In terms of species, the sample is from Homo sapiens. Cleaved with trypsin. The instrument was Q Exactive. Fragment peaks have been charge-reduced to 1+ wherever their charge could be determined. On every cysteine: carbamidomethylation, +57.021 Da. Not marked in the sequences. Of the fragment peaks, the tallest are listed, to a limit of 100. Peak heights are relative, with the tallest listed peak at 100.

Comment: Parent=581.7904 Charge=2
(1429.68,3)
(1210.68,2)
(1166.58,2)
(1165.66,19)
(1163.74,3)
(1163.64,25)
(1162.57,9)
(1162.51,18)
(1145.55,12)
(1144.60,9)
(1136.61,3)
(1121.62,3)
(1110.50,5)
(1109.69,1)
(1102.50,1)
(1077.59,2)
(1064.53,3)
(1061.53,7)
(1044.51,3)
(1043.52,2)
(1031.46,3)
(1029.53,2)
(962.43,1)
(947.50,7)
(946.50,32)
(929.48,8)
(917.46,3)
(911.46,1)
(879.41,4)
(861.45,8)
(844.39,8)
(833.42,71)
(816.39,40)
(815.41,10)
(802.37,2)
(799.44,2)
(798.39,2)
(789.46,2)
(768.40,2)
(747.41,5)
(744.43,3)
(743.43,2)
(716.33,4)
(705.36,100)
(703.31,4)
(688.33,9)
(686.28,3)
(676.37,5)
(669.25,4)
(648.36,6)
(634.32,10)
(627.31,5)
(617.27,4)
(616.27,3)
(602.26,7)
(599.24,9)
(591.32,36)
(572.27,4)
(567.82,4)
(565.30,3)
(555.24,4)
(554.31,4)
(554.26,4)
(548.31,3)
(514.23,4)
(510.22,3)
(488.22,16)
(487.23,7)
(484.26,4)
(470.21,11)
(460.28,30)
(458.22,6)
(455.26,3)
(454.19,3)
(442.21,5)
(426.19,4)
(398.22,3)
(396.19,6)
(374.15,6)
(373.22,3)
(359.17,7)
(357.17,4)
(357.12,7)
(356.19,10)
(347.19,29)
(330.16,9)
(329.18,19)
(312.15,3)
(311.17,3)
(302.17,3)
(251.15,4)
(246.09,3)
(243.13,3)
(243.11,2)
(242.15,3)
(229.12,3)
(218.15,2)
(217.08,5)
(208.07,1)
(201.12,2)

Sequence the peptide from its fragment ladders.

The precursor sits at m/z 581.7904 with charge 2+, so the neutral mass is 1161.566 Da.

Series: y; read from: C-terminus; start: water plus a proton (19.018):
y2 218.15: +199.13 = possibly A + K
y3 347.19: +129.04 = E
y4 460.28: +113.09 = L/I
y5 591.32: +131.04 = M
y6 705.36: +114.04 = N
y7 833.42: +128.06 = Q
y8 946.50: +113.08 = L/I
y9 1061.53: +115.03 = D
MH+ - last y ion: 101.04 = T

b ions, from the N-terminus, starting at a proton (1.007):
b2 217.08: +216.07 = possibly D + T, or E + S
b3 330.16: +113.08 = L/I
b4 458.22: +128.06 = Q
b5 572.27: +114.05 = N
b6 703.31: +131.04 = M
b7 816.39: +113.08 = L/I
The gap from the last b ion to the whole peptide (MH+, less water) is 328.17, which corresponds to a gap (residues unknown)

Combined: TDLQNMLE[gap 199.13]. These steps give only the mass of each gap. Leu and Ile weigh the same, so both are written L.

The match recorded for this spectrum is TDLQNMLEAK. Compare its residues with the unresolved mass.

- AK: calculated 199.132, observed 199.13
The peptide's calculated mass is 1161.570 Da.

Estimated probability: 99%
Labelled peaks: [(201.12, "y_2-NH3"), (217.08, "b_2"), (218.15, "y_2"), (229.12, "internal-DL"), (242.15, "internal-LQ"), (243.11, "internal-QN"), (243.13, "internal-LE"), (246.09, "internal-NM"), (302.17, "a_3"), (312.15, "b_3-H2O"), (329.18, "y_3-H2O"), (330.16, "b_3"), (347.19, "y_3"), (356.19, "internal-LQN"), (359.17, "internal-NML"), (374.15, "internal-QNM"), (458.22, "b_4"), (460.28, "y_4"), (487.23, "internal-LQNM"), (488.22, "internal-NMLE"), (554.26, "b_5-H2O"), (555.24, "b_5-NH3"), (572.27, "b_5"), (591.32, "y_5"), (686.28, "b_6-NH3"), (688.33, "y_6-NH3"), (703.31, "b_6"), (705.36, "y_6"), (798.39, "b_7-H2O"), (815.41, "y_7-H2O"), (816.39, "b_7"), (833.42, "y_7"), (929.48, "y_8-NH3"), (946.50, "y_8"), (1043.52, "y_9-H2O"), (1044.51, "y_9-NH3"), (1061.53, "y_9"), (1162.57, "precursor")]